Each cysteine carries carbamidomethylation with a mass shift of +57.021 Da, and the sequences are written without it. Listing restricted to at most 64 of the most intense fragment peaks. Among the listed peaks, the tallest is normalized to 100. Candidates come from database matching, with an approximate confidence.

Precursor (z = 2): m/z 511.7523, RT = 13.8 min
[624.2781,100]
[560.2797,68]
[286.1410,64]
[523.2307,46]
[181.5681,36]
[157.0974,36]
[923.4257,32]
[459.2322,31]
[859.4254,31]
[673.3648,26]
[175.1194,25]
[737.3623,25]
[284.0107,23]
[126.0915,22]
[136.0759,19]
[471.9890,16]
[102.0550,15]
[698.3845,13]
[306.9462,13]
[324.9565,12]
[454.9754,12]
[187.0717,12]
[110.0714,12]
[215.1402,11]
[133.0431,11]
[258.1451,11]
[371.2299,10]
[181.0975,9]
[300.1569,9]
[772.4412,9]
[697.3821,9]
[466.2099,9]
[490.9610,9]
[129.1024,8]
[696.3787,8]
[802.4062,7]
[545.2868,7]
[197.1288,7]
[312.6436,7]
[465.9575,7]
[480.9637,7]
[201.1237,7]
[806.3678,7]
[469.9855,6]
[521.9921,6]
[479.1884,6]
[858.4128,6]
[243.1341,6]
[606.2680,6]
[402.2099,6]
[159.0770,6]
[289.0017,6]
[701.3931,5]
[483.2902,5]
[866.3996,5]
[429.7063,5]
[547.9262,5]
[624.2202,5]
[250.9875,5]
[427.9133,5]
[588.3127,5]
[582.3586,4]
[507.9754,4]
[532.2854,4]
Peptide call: VGEITGGSM[Oxidation]R
Estimated confidence: 99%
Close rivals: n/a
Mods: oxidation on M9 | Elemental formula: C40H71N13O16S | Explained intensity: 58% | Cleavages seen: 7 of 9 | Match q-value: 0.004 | From protein: Asparagine--tRNA ligase, cytoplasmic (DED81, P38707) | Protein positions: 475-484 | Cleavage: one end was not made by the enzyme | Order not shown by the fragments: G7-M9
Interpreted peaks:
  102.0550 imm. E
  129.1024 a2
  157.0974 b2
  175.1194 y1
  258.1451 a3
  286.1410 b3
  300.1569 internal GEI
  312.6436 y6 2+
  402.2099 y4-CH4SO
  459.2322 y5-CH4SO
  466.2099 y4
  523.2307 y5
  560.2797 y6-CH4SO
  606.2680 y6-H2O
  624.2781 y6
  673.3648 y7-CH4SO
  737.3623 y7
  802.4062 y8-CH4SO
  859.4254 y9-CH4SO
  866.3996 y8
  923.4257 y9

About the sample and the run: The sample is from Saccharomyces cerevisiae. Digested with trypsin. Acquisition: HCD on Orbitrap Eclipse.